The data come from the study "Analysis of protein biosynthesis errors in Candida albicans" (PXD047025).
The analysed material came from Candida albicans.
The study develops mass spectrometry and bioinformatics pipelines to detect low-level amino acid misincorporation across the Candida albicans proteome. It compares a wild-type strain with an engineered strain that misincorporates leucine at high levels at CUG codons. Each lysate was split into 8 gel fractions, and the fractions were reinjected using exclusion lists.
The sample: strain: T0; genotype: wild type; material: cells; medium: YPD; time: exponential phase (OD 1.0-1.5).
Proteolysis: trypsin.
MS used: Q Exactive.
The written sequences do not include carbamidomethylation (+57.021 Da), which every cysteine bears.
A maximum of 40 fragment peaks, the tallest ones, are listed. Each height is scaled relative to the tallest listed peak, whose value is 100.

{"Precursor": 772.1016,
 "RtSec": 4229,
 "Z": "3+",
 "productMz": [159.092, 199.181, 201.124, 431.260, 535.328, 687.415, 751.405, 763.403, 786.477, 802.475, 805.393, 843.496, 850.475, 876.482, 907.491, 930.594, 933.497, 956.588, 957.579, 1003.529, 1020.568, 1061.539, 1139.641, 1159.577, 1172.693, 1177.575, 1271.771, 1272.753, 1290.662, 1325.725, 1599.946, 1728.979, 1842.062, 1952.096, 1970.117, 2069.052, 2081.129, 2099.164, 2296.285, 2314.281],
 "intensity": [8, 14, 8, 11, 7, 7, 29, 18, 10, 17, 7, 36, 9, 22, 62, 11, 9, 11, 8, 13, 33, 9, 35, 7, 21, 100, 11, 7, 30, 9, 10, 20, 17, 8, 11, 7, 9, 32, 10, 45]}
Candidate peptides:
#1 SKEQLESQLVELKQELATLK (confidence 90%)
Molecular formula: C101H176N26O35 | Mass error: +1.7 ppm | Share of listed intensity explained: 28% | Cleavages seen: 8 of 19 | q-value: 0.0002 | Measured neutral mass: 2313.283 Da
Peak assignments: y_7 802.475 | y_10 1172.693 | y_11 1271.771 | y_14 1599.946 | y_15 1728.979 | y_16 1842.062 | y_17 1970.117 | y_18 2099.164 | y_17-H2O 1952.096 | y_18-H2O 2081.129 | b_16-NH3²⁺ 933.497 | precursor 2314.281
Another precursor seems to contribute: KITGFTDIGEDILGVTDIM(ox)KK, charge 3, m/z 770.75; its peaks: y_4 535.328 | y_6 751.405 | b_7 763.403 | y_7 850.475 | b_8 876.482 | y_8 907.491 | b_11 1177.575 | b_12 1290.662 | y_19 2069.052